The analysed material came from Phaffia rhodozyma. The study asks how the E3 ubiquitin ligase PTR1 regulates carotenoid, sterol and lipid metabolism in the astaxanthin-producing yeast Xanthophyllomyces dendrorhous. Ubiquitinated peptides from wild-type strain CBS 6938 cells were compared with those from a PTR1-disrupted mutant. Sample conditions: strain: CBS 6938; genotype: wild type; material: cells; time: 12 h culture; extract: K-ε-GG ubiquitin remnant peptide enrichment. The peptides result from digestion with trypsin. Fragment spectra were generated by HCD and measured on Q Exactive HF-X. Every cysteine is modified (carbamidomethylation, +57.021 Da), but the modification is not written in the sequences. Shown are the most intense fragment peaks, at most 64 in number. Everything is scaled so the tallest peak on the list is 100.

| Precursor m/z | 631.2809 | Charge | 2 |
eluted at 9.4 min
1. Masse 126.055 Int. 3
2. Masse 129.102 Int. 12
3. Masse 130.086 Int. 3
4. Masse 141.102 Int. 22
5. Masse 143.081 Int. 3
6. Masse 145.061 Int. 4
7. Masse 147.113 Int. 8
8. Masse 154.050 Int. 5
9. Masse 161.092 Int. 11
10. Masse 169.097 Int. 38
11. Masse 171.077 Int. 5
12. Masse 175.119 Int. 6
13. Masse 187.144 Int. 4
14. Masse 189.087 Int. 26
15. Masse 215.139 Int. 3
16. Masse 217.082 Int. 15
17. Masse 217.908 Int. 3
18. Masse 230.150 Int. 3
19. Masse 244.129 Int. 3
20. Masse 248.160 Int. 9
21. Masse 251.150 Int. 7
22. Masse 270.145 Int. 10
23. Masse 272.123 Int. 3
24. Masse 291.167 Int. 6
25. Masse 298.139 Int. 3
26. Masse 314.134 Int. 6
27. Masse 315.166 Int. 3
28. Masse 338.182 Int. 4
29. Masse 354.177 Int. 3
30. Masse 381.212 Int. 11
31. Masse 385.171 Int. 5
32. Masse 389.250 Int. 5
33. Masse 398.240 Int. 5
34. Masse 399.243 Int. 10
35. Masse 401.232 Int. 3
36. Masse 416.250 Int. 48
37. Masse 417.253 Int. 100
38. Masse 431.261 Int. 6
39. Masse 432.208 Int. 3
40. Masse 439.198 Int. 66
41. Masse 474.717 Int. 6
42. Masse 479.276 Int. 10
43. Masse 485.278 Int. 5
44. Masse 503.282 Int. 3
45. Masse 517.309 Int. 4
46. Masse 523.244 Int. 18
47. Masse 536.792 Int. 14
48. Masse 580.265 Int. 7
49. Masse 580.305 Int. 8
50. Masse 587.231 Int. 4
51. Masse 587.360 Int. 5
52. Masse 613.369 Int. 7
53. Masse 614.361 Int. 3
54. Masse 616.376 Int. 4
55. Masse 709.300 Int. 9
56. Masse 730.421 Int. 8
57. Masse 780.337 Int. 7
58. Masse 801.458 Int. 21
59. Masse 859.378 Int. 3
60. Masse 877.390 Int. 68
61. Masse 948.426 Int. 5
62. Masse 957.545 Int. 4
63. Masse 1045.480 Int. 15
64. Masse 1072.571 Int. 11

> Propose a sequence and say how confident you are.
1) SEPAPAESSDSGK | 0.99

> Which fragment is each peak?
129.102: y1-18, 130.086: y1-17, 147.113: y1, 189.087: a2, 217.082: b2, 291.167: y3, 298.139: int. EPA, 314.134: b3, 385.171: b4, 439.198: y9^2, 474.717: y10^2, 523.244: y11^2, 587.231: int. PAESSD, 709.300: y7, 780.337: y8, 859.378: y9-18, 877.390: y9, 948.426: y10, 1045.480: y11

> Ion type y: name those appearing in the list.
y1, y3, y7, y8, y9, y10 and y11.

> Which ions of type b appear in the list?
b2, b3 and b4.

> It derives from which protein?
Cytochrome b5 (A0A0F7SQR3), residues 14 to 26; it is shared, with other genes numbering 1.